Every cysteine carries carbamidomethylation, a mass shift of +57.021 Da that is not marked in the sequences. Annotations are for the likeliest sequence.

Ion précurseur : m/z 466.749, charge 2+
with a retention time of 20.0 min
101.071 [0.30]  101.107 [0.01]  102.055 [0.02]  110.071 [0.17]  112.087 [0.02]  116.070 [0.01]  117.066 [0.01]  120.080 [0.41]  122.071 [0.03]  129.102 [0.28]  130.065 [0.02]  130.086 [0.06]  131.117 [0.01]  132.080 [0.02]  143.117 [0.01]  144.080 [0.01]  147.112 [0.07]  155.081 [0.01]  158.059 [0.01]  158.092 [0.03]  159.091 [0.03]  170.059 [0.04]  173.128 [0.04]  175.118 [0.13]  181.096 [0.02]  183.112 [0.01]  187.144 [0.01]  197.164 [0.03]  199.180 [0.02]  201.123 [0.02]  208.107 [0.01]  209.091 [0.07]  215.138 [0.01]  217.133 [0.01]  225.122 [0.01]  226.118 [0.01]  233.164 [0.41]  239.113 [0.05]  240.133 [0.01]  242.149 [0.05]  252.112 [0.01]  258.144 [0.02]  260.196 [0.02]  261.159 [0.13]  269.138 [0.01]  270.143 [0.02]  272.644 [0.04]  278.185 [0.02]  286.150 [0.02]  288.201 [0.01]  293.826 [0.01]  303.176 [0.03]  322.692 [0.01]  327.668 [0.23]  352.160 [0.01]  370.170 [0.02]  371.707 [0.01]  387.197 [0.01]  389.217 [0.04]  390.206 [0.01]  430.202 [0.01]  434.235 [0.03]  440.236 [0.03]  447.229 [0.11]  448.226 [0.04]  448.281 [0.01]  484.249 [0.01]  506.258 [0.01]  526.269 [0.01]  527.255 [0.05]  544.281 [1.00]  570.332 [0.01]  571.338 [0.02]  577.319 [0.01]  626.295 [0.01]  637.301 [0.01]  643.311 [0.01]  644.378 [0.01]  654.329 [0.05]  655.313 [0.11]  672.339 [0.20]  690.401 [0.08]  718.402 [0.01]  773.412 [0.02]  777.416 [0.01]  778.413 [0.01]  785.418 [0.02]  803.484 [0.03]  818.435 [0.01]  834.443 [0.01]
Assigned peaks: 175.118: y1; 303.176: y2; 390.206: y3; 447.229: y4; 544.281: y5; 272.644: y5++; 672.339: y6; 785.418: y7; 261.159: b2; 389.217: b3; 158.092: y1-NH3; 286.150: y2-NH3; 430.202: y4-NH3; 527.255: y5-NH3; 654.329: y6-H2O; 655.313: y6-NH3; 327.668: y6-H2O++; 526.269: b5-NH3; 233.164: a2; 155.081: internal PG; 226.118: internal QP; 242.149: internal LQ; 370.170: internal QPGS; 101.071: Q immonium; 112.087: R-NH3 immonium; 120.080: F immonium
Putative IDs:
- FLQPGSQR - 99%
PTMs: none
Intensity explained: 66%
Bond coverage: 7 of 7
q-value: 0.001
Source protein: Glutathione S-transferase A5 (GSTA5, Q7RTV2)
Residues: 197-204
Residues the ladder does not order: none

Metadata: Protein digestion was performed with trypsin. What were the spectra measured on? Q Exactive HF-X.